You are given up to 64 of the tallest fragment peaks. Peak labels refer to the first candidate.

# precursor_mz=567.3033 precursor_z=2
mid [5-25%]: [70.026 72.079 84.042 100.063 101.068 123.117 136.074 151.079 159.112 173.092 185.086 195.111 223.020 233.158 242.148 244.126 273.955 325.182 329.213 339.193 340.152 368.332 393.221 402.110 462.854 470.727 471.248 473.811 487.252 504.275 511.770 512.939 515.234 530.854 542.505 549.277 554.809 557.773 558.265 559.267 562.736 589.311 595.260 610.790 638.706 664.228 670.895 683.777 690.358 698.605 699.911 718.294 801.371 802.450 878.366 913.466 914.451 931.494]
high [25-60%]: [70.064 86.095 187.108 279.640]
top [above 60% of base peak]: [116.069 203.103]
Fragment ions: y1 = 116.069, y2 = 203.103, y5 = 559.267, b2 = 187.108, b3 = 244.126, b5 = 504.275, b8 = 802.450, b9 = 931.494, b9-H2O = 913.466, b9-NH3 = 914.451, a2 = 159.112, imm. P = 70.064, imm. V = 72.079, imm. L/I = 86.095
Proposed sequence: SVGLFANIESP (0.90)
Modifications: none
Elemental formula: C51H80N12O17
Precursor mass error: +13.8 ppm
Intensity explained: 44%
Bond coverage: 7 of 10
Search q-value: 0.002
Source protein: Large ribosomal subunit protein uL10 (rplJ, I3R884)
Residues the ladder does not order: S1-V2, L4-F5, N7-I8

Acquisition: This sample is of Haloferax mediterranei ATCC 33500 origin. Conditions of this sample: strain: R-4 (ATCC 33500); material: membrane fraction (detergent micelles); genotype: wild type; treatment: anaerobic with 50 mM nitrate (denitrifying); time: 6 days anaerobic incubation; medium: 20% salt water with 0.5% yeast extract; extract: Triton X-100 solubilised membrane proteins; method: reversed-phase peptide LC, positive ESI QTOF, Auto MS/MS. Digestion was done with trypsin. The method of fragmentation was CID.